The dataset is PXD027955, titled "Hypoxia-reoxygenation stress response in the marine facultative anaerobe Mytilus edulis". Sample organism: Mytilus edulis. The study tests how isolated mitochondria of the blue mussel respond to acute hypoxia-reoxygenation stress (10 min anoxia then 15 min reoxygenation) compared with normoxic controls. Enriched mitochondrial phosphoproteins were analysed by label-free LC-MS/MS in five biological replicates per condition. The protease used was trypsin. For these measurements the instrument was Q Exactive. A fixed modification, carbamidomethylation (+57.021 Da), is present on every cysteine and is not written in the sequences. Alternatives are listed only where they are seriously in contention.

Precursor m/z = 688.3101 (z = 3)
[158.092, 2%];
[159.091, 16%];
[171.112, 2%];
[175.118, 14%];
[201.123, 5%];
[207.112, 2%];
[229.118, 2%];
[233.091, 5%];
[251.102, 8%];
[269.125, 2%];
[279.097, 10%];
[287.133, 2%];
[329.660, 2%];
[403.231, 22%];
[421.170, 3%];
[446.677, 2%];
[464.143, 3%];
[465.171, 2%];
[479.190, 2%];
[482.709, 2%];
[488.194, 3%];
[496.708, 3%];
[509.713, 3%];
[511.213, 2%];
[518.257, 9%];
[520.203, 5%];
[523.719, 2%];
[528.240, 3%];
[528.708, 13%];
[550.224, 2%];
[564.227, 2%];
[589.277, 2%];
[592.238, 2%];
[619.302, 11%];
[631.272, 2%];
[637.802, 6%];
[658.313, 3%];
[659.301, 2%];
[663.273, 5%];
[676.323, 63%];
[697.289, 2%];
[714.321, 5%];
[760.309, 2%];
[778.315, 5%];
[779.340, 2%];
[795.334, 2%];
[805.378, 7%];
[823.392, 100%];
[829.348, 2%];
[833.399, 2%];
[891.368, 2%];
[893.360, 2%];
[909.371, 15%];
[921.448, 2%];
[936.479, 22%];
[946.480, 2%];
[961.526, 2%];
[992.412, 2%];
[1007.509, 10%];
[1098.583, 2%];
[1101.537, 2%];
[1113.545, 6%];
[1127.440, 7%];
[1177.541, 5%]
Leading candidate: YDWKDSNM[Oxidation]ALFGTDVER
Match confidence: confident
Mods: oxidation on M8; Formula: C90H131N23O31S; Calculated monoisotopic mass: 2061.9102 Da; Error: -0.8 ppm; Share of listed intensity explained: 80%; From protein: Actin-modulator (MEDL_13851, A0A8S3QXW2); Precursor neutral mass: 2061.908 Da; Residues the ladder does not order: Y1-D2, K4-S6, V15-E16
Peak identities: 823.392 is y7, 676.323 is y6, 403.231 is y3, 936.479 is y8, 159.091 is W immonium, 909.371 is b7, 175.118 is y1, 528.708 is b8++, 619.302 is y5, 1007.509 is y9, 279.097 is b2, 518.257 is y4, 251.102 is a2, 1127.440 is b9, 805.378 is y7-H2O, 778.315 is b6-NH3, 201.123 is VE-CO internal, 464.143 is DSNM[Oxidation] internal, 421.170 is FGTD internal, 658.313 is y6-H2O, 287.133 is y2-NH3, 446.677 is b7-NH3++, 659.301 is y6-NH3, 564.227 is b9++, 891.368 is b7-H2O, 158.092 is y1-NH3, 465.171 is b3, 229.118 is VE internal, 329.660 is y6-H2O++, 992.412 is b8-CH4SO, 795.334 is b6